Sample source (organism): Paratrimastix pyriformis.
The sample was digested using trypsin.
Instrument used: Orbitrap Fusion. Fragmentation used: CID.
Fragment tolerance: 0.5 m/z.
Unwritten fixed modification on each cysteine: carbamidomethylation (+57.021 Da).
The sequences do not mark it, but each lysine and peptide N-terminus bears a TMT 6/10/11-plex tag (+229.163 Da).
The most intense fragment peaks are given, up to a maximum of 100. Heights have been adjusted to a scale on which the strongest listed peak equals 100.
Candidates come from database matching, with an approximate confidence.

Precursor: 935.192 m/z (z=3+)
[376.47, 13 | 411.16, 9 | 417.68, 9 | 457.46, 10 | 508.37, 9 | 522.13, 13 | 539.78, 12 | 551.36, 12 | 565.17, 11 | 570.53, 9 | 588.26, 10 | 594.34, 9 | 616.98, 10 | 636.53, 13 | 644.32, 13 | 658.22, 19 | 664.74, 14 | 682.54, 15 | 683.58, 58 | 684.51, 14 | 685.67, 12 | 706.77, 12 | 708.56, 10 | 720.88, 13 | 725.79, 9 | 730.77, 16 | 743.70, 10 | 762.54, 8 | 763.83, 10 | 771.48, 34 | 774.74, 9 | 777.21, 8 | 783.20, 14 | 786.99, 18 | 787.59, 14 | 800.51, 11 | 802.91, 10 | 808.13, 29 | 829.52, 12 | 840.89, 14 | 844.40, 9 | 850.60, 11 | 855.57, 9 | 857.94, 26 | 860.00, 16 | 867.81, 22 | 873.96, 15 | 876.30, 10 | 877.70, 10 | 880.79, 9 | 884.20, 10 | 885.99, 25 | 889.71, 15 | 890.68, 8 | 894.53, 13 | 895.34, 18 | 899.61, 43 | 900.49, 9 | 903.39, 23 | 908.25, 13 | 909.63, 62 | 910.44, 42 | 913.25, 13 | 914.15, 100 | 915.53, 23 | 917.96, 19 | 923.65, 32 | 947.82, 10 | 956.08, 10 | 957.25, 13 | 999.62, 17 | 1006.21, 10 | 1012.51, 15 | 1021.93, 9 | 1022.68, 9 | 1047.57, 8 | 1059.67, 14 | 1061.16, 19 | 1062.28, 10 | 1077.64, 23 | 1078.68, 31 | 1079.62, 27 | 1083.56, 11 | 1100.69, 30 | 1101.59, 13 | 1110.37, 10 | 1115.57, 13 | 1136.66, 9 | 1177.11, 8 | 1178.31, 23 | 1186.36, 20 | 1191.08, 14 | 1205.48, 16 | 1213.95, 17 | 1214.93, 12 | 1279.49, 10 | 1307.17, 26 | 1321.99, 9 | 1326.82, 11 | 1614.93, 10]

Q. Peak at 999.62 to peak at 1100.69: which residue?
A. Delta = 101.07; match: threonine (T) (residue mass 101.05).

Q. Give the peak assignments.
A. 658.22 is y5, 771.48 is y6, 999.62 is y8, 1100.69 is y9, 1326.82 is y11, 899.61 is y16²⁺, 1012.51 is y18²⁺, 1061.16 is y19²⁺, 570.53 is b4, 683.58 is b5, 909.63 is b7, 1077.64 is b9, 903.39 is b16²⁺, 1083.56 is y9-NH3, 762.54 is b6-H2O, 1059.67 is b9-H2O, 684.51 is b5 iso1, 910.44 is b7 iso1, 1101.59 is y9 iso1

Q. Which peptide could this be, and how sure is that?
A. VLGALPEPAIEGTLLTDLIHAM[+15.9949]QR (99%)

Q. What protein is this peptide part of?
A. Uncharacterized protein (PAPYR_3381, A0ABQ8UQP6), residues 1163 to 1186.

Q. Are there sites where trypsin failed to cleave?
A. No missed cleavages.